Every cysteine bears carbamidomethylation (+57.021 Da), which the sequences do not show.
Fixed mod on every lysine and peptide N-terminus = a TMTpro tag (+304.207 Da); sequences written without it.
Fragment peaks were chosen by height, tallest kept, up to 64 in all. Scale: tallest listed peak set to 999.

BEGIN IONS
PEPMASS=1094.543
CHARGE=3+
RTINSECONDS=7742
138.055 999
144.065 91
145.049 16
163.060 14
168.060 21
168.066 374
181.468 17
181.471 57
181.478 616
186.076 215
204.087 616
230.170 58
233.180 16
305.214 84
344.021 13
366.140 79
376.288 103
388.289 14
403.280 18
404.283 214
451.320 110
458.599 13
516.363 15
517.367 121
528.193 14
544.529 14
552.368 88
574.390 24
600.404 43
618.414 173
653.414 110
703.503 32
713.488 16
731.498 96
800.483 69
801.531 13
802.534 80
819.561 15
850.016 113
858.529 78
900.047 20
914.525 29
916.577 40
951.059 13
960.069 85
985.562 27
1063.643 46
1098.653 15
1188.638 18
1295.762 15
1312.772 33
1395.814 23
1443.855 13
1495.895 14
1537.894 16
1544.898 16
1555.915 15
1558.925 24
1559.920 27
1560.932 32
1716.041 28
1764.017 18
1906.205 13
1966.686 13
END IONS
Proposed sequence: VLTLANFTTK carrying about 1566 Da of N-glycan of unsettled composition [90%]
Neutral mass: 3280.607 Da
Peak labels: 138.055 ox HexNAc fragment; 204.087 ox HexNAc; 168.066 ox HexNAc-2H2O; 186.076 ox HexNAc-H2O; 404.283 b1; 618.414 b3; 517.367 b2; 451.320 y1; 653.414 y3; 376.288 a1; 731.498 b4; 144.065 ox HexNAc fragment; 552.368 y2; 960.069 Y1^2+; 305.214 whole tag; 802.534 b5; 366.140 ox HexHexNAc; 858.529 Y0^2+; 800.483 y4; 1063.643 b7; 600.404 b3-H2O; 916.577 b6; 1312.772 y9; 703.503 a4; 914.525 y5; 1716.041 Y0; 985.562 y6; 713.488 b4-H2O; 1098.653 y7; 1295.762 y9-NH3; 528.193 ox Hex2HexNAc

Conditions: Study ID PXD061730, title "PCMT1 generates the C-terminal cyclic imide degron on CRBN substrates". The study covers Homo sapiens and Mus musculus. The digesting enzyme was trypsin. Instrument: Orbitrap Eclipse; fragmentation: HCD.